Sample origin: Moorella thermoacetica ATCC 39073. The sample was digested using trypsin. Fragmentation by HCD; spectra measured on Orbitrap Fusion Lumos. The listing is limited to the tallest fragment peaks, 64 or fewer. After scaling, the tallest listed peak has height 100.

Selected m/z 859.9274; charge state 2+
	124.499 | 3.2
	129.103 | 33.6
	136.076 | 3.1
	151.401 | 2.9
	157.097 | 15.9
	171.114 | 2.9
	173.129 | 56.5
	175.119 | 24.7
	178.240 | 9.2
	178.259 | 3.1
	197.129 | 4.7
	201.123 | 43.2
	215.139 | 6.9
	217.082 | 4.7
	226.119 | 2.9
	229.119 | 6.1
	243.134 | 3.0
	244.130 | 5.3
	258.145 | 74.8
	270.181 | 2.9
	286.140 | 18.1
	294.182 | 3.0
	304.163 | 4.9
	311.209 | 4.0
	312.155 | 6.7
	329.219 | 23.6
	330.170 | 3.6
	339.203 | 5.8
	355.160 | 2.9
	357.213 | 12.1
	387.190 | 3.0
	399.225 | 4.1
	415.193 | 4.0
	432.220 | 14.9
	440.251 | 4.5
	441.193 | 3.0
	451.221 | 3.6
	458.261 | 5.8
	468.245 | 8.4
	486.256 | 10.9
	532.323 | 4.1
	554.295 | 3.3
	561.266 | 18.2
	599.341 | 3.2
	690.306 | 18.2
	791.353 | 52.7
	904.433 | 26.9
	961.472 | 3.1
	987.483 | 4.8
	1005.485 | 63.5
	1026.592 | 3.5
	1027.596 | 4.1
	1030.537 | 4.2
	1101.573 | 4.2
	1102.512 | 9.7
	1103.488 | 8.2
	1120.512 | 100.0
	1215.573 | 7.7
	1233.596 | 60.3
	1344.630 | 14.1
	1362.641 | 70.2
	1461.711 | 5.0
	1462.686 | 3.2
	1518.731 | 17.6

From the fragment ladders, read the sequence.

The precursor is at m/z 859.9274, its charge is 2+, and its neutral mass is 1717.840 Da.

For the y series, read from the C-terminus and start from water plus a proton (19.018):
y1 175.119: +156.101 = R
y2 304.163: +129.044 = E
y3 432.220: +128.057 = Q
y4 561.266: +129.046 = E
y5 690.306: +129.040 = E
y6 791.353: +101.047 = T
y7 904.433: +113.080 = L/I
y8 1005.485: +101.052 = T
y9 1120.512: +115.027 = D
y10 1233.596: +113.084 = L/I
y11 1362.641: +129.045 = E
y12 1461.711: +99.070 = V
y13 1518.731: +57.020 = G
Last y ion to MH+: 200.12 = perhaps L/I + S, or T + V (order unknown)

b series (read from the N-terminus; start 1.007, a proton):
b2 201.123: +200.116 = perhaps L/I + S, or T + V (order unknown)
b3 258.145: +57.022 = G
b4 357.213: +99.068 = V
b5 486.256: +129.043 = E
b6 599.341: +113.085 = L/I

These steps get as far as <200.116>GVELDTLTEEQER, leaving the gaps open. Read L as L or I.

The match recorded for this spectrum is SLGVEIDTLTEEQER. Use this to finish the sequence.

- SL: calculated 200.116, observed 200.116
The peptide's calculated mass is 1717.837 Da.

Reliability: 99%
Identified fragments: 1120.512 -> y(9) | 258.145 -> b(3) | 1362.641 -> y(11) | 1005.485 -> y(8) | 1233.596 -> y(10) | 173.129 -> a(2) | 791.353 -> y(6) | 201.123 -> b(2) | 129.103 -> internal-GV-CO | 904.433 -> y(7) | 175.119 -> y(1) | 329.219 -> a(4) | 561.266 -> y(4) | 690.306 -> y(5) | 286.140 -> internal-GVE | 1518.731 -> y(13) | 157.097 -> internal-GV | 432.220 -> y(3) | 1344.630 -> y(11)-H2O | 357.213 -> b(4) | 486.256 -> b(5) | 1102.512 -> y(9)-H2O | 468.245 -> b(5)-H2O | 1103.488 -> y(9)-NH3 | 215.139 -> internal-TL | 229.119 -> internal-VE | 339.203 -> b(4)-H2O | 458.261 -> a(5) | 1461.711 -> y(12) | 304.163 -> y(2) | 987.483 -> y(8)-H2O | 217.082 -> internal-DT | 197.129 -> internal-TL-H2O | 399.225 -> internal-LGVE | 415.193 -> y(3)-NH3 | 599.341 -> b(6) | 243.134 -> internal-EI | 270.181 -> internal-LGV | 171.114 -> internal-LG